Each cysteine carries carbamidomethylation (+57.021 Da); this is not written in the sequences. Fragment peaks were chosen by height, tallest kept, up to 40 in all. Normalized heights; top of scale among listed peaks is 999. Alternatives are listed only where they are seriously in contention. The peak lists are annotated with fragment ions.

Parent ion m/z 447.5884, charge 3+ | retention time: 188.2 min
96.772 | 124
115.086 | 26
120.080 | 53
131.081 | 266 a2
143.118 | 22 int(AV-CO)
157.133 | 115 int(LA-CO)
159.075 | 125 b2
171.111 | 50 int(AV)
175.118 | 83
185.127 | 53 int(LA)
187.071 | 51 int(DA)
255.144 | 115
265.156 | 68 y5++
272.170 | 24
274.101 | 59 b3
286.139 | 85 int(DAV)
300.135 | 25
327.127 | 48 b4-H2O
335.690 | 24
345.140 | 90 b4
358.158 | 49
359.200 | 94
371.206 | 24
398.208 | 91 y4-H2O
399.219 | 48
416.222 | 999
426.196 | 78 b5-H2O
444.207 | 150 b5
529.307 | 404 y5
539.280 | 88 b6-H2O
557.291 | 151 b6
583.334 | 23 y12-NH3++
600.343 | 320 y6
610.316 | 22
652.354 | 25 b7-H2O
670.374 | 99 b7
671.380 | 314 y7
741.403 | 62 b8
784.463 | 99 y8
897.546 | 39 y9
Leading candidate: ASDAVLLAAIGDPK (good, 90%)
Formula: C59H101N15O20
Monoisotopic mass: 1339.7347 Da
Explained intensity: 63%
Bonds covered: 8 of 13
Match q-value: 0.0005
Observed mass: 1339.743 Da
Order taken from the database: A1-S2, I10-K14

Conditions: Sample details: organism: Synechococcus; treatment: cyanophage infection. For digestion, trypsin was used. The peptide ions were fragmented by HCD; the mass spectrometer was Q Exactive.